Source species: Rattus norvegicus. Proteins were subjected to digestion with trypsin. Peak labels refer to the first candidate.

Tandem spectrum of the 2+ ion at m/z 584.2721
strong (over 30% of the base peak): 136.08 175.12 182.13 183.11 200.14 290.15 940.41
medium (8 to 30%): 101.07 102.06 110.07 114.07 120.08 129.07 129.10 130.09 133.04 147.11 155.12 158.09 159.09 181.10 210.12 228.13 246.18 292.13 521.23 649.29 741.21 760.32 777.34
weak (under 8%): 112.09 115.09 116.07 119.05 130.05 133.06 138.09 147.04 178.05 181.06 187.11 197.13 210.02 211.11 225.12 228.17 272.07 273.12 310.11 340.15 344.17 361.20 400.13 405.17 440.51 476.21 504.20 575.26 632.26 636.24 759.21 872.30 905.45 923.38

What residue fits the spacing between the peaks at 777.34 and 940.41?
The residue mass of tyrosine (Y) is 163.06, which matches the gap of 163.07.

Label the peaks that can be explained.
175.12,y1 +R
361.20,y2 +W
521.23,y3 +C[Carbamidomethyl]
649.29,y4 +Q
777.34,y5 +Q
940.41,y6 +Y
228.13,b2 +QV
158.09,y1-17
344.17,y2-17
504.20,y3-17
632.26,y4-17
760.32,y5-17
923.38,y6-17
210.12,b2-18
211.11,b2-17
101.07,a1
200.14,a2
575.26,p-18^2+
292.13,internal YQ
112.09,imm(R-17)
133.04,imm(C(cam))
136.08,imm(Y)
159.09,imm(W)

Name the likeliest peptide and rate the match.
QVYQQC[Carbamidomethyl]WR
ID confidence: very strong

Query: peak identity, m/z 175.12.
m/z 175.12: y1, the last residue (R), charge 1+.

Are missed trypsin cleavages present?
None were missed.

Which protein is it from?
CD59 glycoprotein (Cd59, P27274), residues 56 to 63 (not unique: other genes encoding it, 1).